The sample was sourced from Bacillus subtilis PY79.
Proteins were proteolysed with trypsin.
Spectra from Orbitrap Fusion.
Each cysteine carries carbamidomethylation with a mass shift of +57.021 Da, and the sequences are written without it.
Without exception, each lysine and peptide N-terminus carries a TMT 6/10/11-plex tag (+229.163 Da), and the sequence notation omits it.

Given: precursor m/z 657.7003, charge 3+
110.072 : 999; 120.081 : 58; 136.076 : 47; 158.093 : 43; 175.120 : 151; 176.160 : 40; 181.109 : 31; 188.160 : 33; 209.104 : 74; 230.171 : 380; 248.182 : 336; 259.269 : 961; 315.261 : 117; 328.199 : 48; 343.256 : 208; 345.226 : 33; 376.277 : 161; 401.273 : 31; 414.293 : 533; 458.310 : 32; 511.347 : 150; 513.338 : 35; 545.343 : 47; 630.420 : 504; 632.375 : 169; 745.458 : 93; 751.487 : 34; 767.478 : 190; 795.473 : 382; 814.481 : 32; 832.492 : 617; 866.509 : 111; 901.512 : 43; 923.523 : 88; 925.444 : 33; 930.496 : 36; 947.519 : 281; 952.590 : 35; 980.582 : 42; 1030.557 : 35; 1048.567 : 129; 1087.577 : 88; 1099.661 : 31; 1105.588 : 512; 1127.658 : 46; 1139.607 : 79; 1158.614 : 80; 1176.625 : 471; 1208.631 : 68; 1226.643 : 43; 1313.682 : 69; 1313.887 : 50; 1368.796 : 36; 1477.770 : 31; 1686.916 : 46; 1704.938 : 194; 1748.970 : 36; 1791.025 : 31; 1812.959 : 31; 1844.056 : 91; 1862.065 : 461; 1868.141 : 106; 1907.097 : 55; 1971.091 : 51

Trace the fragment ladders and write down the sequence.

The precursor has m/z 657.7003 and charge 3+, which gives a neutral mass of 1970.079 Da.

The y series is read from the C-terminus and starts from water plus a proton (19.018):
y1 175.120: +156.102 = R
y3 345.226: +170.106 = tentatively A + V, or G + L/I, order unknown
y4 458.310: +113.084 = L/I
y5 545.343: +87.033 = S
y6 632.375: +87.032 = S
y7 745.458: +113.083 = L/I
y8 832.492: +87.034 = S
y9 947.519: +115.027 = maybe D
y10 1048.567: +101.048 = T
y11 1105.588: +57.021 = G
y12 1176.625: +71.037 = A
y13 1313.682: +137.057 = H
MH+ minus the last y ion: 657.40 = unidentified residues

b series read N-terminus first; origin at a proton (1.007):
b1 343.256: +342.249 = L/I with the terminal +229.16
b2 414.293: +71.037 = A
b3 511.347: +97.054 = P
b5 795.473: +284.126 = tentatively F + H, order unknown
b6 866.509: +71.036 = A
b 1139.607: +273.098 = tentatively C(+57.02) + L/I, or S + W, order unknown
b 1226.643: +87.036 = S

Between the cleavages of b 511.347 and y 1313.682, by the precursor mass: 147.06 = F

Putting the steps together: LAPFHAGT(115.027 Da)SLSSL(170.106 Da)R. This is not a full sequence. I and L are not distinguished.

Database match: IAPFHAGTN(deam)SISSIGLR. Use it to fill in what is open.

N(deam) weighs 115.027, for the gap of 115.027.
GL weighs 170.106, for the gap of 170.106.
Whole peptide: calculated 1970.079 Da, measured 1970.079.

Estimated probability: 99%
Peaks accounted for: 175.120: y1, 345.226: y3, 458.310: y4, 545.343: y5, 632.375: y6, 745.458: y7, 832.492: y8, 947.519: y9, 1048.567: y10, 1105.588: y11, 1176.625: y12, 1313.682: y13, 343.256: b1, 414.293: b2, 511.347: b3, 795.473: b5, 866.509: b6, 1139.607: b9, 1226.643: b10, 158.093: y1-NH3, 328.199: y3-NH3, 814.481: y8-H2O, 930.496: y9-NH3, 1030.557: y10-H2O, 1087.577: y11-H2O, 1158.614: y12-H2O, 1208.631: b10-H2O, 315.261: a1, 767.478: a5, 1971.091: parent, 181.109: internal HA-CO, 209.104: internal HA, 110.072: immonium H, 120.081: immonium F, 230.171: whole tag